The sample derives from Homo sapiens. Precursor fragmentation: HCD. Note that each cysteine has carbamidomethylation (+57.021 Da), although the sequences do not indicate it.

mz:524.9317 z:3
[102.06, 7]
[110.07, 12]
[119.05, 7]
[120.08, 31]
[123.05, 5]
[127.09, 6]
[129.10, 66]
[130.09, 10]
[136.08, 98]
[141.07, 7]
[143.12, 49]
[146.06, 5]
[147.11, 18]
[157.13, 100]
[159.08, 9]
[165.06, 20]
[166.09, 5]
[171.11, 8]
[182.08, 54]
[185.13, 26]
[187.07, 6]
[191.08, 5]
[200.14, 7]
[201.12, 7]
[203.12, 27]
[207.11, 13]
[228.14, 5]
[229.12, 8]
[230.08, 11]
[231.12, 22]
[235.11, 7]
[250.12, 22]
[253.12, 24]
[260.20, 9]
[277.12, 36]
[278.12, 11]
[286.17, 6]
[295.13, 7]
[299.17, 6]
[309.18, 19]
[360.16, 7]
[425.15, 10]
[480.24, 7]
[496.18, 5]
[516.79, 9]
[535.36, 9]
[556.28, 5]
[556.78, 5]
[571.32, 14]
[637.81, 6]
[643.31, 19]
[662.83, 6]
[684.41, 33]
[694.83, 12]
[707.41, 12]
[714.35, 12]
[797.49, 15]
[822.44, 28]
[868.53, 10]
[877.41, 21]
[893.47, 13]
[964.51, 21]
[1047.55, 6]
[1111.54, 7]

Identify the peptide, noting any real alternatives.
AINYM[+15.9949]AADGDFKIK
Probability: 0.99
Not ruled out: none found

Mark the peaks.
  157.13 a(2)
  136.08 immonium Y
  129.10 y(1)-18
  120.08 immonium F
  822.44 y(7)
  185.13 b(2)
  964.51 y(9)
  147.11 y(1)
  893.47 y(8)
  707.41 y(6)
  694.83 y(12)^2
  425.15 internal NYM[+15.9949]
  130.09 y(1)-17
  535.36 y(4)
  260.20 y(2)
  1111.54 y(10)
  637.81 y(11)^2
  662.83 y(12)-64^2
  299.17 b(3)
  1047.55 y(10)-64
  556.78 y(10)^2+i
  496.18 internal NYM[+15.9949]A
  556.28 y(10)^2

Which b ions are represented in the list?
b2 and b3.

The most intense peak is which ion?
The signal at m/z 157.13 corresponds to a(2), namely the first 2 residues (AI), charge 1+, minus CO.

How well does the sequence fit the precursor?
A theoretical m/z of 524.9291 puts the error at +5.0 ppm.